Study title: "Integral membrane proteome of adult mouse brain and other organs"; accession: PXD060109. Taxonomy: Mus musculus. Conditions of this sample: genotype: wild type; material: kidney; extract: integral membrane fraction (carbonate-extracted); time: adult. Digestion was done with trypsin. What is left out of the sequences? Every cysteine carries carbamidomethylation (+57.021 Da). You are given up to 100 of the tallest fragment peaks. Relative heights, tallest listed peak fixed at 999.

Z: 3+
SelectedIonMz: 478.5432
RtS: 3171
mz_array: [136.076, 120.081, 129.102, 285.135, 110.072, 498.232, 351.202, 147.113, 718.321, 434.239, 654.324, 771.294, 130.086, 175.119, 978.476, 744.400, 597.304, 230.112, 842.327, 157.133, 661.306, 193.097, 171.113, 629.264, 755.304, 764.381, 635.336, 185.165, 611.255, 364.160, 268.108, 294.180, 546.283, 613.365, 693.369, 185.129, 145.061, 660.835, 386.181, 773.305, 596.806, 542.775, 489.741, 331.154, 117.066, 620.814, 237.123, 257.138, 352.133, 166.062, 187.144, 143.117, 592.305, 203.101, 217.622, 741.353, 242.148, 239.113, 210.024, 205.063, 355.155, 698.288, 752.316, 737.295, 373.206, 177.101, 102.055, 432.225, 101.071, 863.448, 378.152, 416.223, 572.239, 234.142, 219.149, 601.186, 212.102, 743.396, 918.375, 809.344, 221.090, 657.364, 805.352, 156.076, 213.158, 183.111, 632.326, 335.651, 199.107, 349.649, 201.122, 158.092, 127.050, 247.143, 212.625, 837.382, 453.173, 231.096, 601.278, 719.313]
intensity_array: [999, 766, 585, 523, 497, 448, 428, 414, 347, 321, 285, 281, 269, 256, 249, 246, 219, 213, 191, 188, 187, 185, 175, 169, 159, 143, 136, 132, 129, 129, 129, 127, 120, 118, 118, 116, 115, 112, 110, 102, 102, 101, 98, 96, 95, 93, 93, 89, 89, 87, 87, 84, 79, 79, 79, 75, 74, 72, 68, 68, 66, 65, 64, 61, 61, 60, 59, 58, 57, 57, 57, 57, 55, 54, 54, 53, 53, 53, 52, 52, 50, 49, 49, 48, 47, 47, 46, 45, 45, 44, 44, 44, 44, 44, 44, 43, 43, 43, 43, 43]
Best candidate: FHTEGGSGYM[Oxidation]GFK
Assignment confidence: 0.99
Not ruled out: -
Mods: oxidation on M10; Formula: C64H88N16O20S; Calculated mass: 1432.6082 Da; Mass error: -0.3 ppm; Backbone bonds with an ion: 10 of 12; From protein: Cubilin (Cubn, Q9JLB4); Species: Mus musculus; Measured neutral mass: 1432.608 Da; Order not fixed by the main ion series: F1-H2, E4-G5
Peaks accounted for: 102.055 = Imm-E | 110.072 = Imm-H | 117.066 = int GS-CO | 120.081 = Imm-F | 127.050 = int GS-H2O | 129.102 = y1-H2O | 130.086 = y1-NH3 | 136.076 = Imm-Y | 145.061 = int GS | 147.113 = y1 | 193.097 = int GY-CO | 203.101 = int TE-CO | 205.063 = int M[Oxidation]G | 221.090 = int GY | 231.096 = int TE | 239.113 = int HT | 257.138 = a2 | 285.135 = b2 | 294.180 = y2 | 331.154 = y5++ | 349.649 = b7-H2O++ | 351.202 = y3 | 352.133 = int M[Oxidation]GF | 386.181 = b3 | 434.239 = y4-CH4SO | 498.232 = y4 | 572.239 = b5 | 597.304 = y5-CH4SO | 611.255 = b6-H2O | 629.264 = b6 | 654.324 = y6-CH4SO | 661.306 = y5 | 698.288 = b7-H2O | 718.321 = y6 | 741.353 = y7-CH4SO | 755.304 = b8-H2O | 805.352 = y7 | 918.375 = b9-H2O